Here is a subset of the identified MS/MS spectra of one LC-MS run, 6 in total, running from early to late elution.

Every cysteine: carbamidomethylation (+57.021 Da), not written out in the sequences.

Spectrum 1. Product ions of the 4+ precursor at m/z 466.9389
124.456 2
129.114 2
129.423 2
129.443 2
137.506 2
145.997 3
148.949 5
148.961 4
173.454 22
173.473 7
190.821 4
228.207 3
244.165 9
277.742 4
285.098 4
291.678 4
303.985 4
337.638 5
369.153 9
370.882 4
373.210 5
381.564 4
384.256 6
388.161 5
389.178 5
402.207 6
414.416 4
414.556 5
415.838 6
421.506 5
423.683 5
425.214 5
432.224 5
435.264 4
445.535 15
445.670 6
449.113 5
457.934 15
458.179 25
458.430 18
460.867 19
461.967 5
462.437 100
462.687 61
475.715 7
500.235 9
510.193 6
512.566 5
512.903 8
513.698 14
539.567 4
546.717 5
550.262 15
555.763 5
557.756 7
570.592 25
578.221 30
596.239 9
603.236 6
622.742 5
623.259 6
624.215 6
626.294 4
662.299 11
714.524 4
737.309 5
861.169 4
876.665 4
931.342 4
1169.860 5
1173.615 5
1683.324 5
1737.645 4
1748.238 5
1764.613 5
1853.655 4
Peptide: DRDSEATAEEHSDCSR - 0.90
Fragment matches: y7(2+) at 445.670 | y8(2+) at 510.193 | y10(2+) at 596.239 | y11(3+) at 421.506 | b5 at 603.236 | b6(2+) at 337.638 | b7(2+) at 388.161 | b8(2+) at 423.683 | y11-H2O(2+) at 622.742 | b3-H2O at 369.153 | p-H2O(4+) at 462.437 | p-NH3(4+) at 462.687 | imm R at 129.114

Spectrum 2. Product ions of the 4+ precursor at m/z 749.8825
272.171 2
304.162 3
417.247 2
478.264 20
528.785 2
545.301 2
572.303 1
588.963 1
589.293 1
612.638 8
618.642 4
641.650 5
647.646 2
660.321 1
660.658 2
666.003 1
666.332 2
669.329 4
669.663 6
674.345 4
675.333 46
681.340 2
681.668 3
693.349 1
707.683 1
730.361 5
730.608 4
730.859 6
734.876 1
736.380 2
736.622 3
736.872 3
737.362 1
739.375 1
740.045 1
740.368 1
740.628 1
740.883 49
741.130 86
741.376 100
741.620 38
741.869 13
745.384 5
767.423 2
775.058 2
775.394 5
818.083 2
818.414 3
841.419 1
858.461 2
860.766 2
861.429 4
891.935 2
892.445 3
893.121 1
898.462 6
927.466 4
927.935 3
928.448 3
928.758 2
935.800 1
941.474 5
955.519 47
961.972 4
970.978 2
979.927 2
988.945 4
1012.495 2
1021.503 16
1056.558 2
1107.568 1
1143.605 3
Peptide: RMAPTPIPTRSPSDSSTASTPIAEQIER - 0.90
Fragment matches: y2 at 304.162 | y3 at 417.247 | y4 at 545.301 | y5 at 674.345 | y6 at 745.384 | y7 at 858.461 | y8 at 955.519 | y8(2+) at 478.264 | y9 at 1056.558 | y9(2+) at 528.785 | y10 at 1143.605 | y10(2+) at 572.303 | b7 at 767.423 | b16(2+) at 841.419 | b17(2+) at 891.935 | b18(2+) at 927.466 | b18(3+) at 618.642 | b19(2+) at 970.978 | b19(3+) at 647.646 | b20(2+) at 1021.503 | b20(3+) at 681.340 | b23(3+) at 775.058 | b24(3+) at 818.083 | b25(3+) at 860.766 | b26(3+) at 898.462 | b27(3+) at 941.474 | y13-NH3(2+) at 693.349 | y14-H2O(2+) at 736.380 | y14-NH3(2+) at 736.872 | b19-H2O(2+) at 961.972 | b20-H2O(2+) at 1012.495 | b20(3+) M+1 at 681.668 | b23(3+) M+1 at 775.394 | b24(3+) M+1 at 818.414

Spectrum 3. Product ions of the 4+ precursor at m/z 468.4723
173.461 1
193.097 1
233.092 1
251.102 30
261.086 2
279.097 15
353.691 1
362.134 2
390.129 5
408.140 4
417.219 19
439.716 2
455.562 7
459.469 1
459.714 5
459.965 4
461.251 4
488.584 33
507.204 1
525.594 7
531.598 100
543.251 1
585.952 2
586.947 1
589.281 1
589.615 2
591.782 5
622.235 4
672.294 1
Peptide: DYEVDGRDYHFVISR - 0.90
Fragment matches: y7(2+) at 461.251 | y10(3+) at 417.219 | y11(3+) at 455.562 | y12(3+) at 488.584 | y13(3+) at 531.598 | y14(3+) at 585.952 | y14(4+) at 439.716 | b2 at 279.097 | b3 at 408.140 | b4 at 507.204 | b5 at 622.235 | b2-H2O at 261.086 | b3-H2O at 390.129 | a2 at 251.102

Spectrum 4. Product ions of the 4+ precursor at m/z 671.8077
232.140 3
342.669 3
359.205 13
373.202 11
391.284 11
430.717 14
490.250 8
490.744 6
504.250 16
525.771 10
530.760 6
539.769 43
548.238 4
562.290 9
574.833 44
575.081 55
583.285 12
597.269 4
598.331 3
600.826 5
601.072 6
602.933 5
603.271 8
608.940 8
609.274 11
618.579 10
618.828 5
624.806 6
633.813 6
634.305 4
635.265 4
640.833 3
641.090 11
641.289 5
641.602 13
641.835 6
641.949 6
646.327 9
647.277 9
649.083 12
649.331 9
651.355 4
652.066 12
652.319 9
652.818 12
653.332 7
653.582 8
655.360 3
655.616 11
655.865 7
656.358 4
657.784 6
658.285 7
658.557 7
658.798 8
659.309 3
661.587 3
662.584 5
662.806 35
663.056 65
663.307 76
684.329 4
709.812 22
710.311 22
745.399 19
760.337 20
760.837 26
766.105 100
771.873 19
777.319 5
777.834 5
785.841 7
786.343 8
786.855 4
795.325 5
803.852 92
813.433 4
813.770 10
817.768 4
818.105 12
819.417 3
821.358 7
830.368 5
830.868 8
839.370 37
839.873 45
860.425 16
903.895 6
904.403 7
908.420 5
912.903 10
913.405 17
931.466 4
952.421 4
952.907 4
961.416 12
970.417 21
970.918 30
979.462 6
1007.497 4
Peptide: FNRDLVDFASTSQAFGEDPSSHEK - 0.90
Fragment matches: y6 at 684.329 | y6(2+) at 342.669 | y13(2+) at 709.812 | y14(2+) at 760.337 | y15(2+) at 803.852 | y16(2+) at 839.370 | y17(2+) at 912.903 | y17(3+) at 608.940 | y18(2+) at 970.417 | y18(3+) at 647.277 | b5 at 646.327 | b6 at 745.399 | b6(2+) at 373.202 | b7 at 860.425 | b7(2+) at 430.717 | b8 at 1007.497 | b8(2+) at 504.250 | b9(2+) at 539.769 | b10(2+) at 583.285 | b11(2+) at 633.813 | y12-NH3(2+) at 657.784 | y16-H2O(2+) at 830.368 | y17-H2O(2+) at 903.895 | y18-H2O(2+) at 961.416 | b9-H2O(2+) at 530.760 | b11-H2O(2+) at 624.806 | y17(3+) M+1 at 609.274 | y12-NH3(2+) M+1 at 658.285 | y13(2+) M+1 at 710.311 | y14(2+) M+1 at 760.837 | y16-H2O(2+) M+1 at 830.868 | y16(2+) M+1 at 839.873 | y17-H2O(2+) M+1 at 904.403 | y17(2+) M+1 at 913.405 | y18(2+) M+1 at 970.918

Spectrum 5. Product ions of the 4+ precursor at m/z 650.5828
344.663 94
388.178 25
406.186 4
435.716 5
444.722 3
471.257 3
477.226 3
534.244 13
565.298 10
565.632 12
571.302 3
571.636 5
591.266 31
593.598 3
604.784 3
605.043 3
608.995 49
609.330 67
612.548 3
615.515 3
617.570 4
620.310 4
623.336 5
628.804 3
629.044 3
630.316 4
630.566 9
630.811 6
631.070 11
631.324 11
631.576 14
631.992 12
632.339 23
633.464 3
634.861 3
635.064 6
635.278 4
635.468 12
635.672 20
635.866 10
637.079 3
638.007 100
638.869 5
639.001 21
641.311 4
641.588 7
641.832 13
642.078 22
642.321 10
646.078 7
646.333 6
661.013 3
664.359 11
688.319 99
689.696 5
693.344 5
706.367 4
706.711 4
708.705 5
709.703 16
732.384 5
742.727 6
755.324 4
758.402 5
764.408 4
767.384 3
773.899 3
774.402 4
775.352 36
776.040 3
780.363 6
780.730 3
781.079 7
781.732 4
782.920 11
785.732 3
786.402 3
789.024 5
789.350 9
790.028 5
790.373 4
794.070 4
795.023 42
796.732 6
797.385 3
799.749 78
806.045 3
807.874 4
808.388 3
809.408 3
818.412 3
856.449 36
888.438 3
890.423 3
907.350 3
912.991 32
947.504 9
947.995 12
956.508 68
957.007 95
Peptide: DLIPGRRPEFGGPATFLSPGGACAR - 0.90
Fragment matches: y3 at 406.186 | y4 at 477.226 | y5 at 534.244 | y6 at 591.266 | y7 at 688.319 | y7(2+) at 344.663 | y8 at 775.352 | y8(2+) at 388.178 | y9 at 888.438 | y9(2+) at 444.722 | b14(2+) at 732.384 | b15(2+) at 782.920 | b16(2+) at 856.449 | b16(3+) at 571.302 | b17(2+) at 912.991 | b17(3+) at 608.995 | b18(2+) at 956.508 | b18(3+) at 638.007 | y9-H2O(2+) at 435.716 | b15-NH3(2+) at 774.402 | b18-H2O(2+) at 947.504 | b18-NH3(2+) at 947.995 | p-H2O(4+) at 646.078 | p-NH3(4+) at 646.333 | b16(3+) M+1 at 571.636 | b17(3+) M+1 at 609.330 | b18(2+) M+1 at 957.007

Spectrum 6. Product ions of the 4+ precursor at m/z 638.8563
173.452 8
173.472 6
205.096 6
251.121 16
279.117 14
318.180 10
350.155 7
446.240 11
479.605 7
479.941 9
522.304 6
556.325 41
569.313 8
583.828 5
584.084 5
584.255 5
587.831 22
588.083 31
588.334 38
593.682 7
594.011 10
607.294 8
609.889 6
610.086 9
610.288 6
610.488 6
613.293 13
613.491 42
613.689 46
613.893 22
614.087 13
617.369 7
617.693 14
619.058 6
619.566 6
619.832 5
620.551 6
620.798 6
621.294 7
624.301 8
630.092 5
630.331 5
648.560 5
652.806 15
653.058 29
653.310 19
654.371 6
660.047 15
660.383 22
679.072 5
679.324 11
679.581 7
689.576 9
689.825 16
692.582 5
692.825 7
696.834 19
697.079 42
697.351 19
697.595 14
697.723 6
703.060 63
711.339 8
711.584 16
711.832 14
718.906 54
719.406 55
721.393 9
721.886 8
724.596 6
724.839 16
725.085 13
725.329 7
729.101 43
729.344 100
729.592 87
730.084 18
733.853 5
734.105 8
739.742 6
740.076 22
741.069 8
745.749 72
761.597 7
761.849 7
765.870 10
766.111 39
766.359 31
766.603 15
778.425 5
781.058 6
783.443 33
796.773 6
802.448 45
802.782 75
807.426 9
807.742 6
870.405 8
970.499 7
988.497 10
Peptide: FGLQEQATLKPLDPVLCTLRPR - 0.90
Fragment matches: y9(2+) at 556.325 | y12(2+) at 718.906 | y12(3+) at 479.605 | y13(3+) at 522.304 | y15(3+) at 593.682 | y17(3+) at 660.047 | y18(3+) at 703.060 | y19(3+) at 745.749 | y20(3+) at 783.443 | y20(4+) at 587.831 | b2 at 205.096 | b3 at 318.180 | b4 at 446.240 | b13(2+) at 721.393 | b9-H2O at 970.499 | y12(3+) M+1 at 479.941 | y20(4+) M+1 at 588.083 | y20(4+) M+2 at 588.334 | y15(3+) M+1 at 594.011 | y17(3+) M+1 at 660.383 | y12(2+) M+1 at 719.406

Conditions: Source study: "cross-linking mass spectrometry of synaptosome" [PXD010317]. The material is from Mus musculus. Synaptosomes/microsomes isolated by sucrose-gradient centrifugation, cross-linked with 1 mM DSSO, reduced, alkylated, Lys-C/trypsin digested, SCX fractionated; C18 reversed-phase LC on Orbitrap with CID-MS2-MS3-ETD-MS2 acquisition. Experimental condition: run type: fraction series; strain: C57BL/6; material: hippocampus; extract: synaptosome fraction; treatment: DSSO cross-linking; fraction: SCX fraction 17. Proteolysis: trypsin. Acquisition details: instrument LTQ Orbitrap Elite, fragmentation CID.